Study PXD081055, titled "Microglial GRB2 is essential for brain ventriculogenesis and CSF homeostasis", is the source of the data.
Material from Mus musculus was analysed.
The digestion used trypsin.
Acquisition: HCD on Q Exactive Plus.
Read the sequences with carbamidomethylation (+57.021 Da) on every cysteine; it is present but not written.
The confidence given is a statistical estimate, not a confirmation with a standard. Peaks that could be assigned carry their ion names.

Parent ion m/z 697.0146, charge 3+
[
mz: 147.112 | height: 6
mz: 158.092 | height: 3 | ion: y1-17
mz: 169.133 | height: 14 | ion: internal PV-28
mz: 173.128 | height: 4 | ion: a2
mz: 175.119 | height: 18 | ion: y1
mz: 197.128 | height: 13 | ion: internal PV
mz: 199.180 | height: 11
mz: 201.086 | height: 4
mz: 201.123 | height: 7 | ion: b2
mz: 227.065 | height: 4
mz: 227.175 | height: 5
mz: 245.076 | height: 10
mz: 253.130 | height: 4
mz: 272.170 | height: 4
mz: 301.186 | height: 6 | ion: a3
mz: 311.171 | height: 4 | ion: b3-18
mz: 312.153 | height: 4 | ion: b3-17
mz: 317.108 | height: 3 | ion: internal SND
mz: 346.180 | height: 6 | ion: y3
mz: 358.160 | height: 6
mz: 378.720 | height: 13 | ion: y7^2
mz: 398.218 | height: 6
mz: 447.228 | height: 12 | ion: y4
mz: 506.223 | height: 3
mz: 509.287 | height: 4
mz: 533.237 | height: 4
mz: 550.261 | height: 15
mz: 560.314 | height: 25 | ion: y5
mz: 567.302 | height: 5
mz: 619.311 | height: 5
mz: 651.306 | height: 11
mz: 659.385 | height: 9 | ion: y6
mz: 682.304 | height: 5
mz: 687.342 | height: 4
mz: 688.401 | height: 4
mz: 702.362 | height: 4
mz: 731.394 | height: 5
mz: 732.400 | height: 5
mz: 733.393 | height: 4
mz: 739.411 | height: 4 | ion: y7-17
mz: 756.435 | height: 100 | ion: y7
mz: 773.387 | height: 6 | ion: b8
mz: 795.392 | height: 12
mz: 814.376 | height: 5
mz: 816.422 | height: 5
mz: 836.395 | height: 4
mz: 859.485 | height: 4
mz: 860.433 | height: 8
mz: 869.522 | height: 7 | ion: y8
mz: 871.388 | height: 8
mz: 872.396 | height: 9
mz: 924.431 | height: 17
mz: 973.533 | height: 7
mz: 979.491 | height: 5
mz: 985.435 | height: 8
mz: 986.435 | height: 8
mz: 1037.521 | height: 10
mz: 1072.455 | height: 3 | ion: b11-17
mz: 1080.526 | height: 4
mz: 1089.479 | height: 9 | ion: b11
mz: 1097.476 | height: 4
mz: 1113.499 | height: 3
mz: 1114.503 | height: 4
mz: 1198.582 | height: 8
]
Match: VTQATSNASNDMLPVITGNR
Confidence: confident, 99%
Modifications: none | Backbone bonds with an ion: 10 of 19 | Residues the ladder does not order: V1-T2, Q3-A8, S9-D11, G18-N19
Further peaks fit a co-eluting peptide: LIKDDFLQQNGYTPYDR, charge 3, m/z 696.01; its peaks: 227.175 -> b2 | 550.261 -> y4 | 651.306 -> y5 | 814.376 -> y6 | 871.388 -> y7 | 973.533 -> b8 | 985.435 -> y8 | 1113.499 -> y9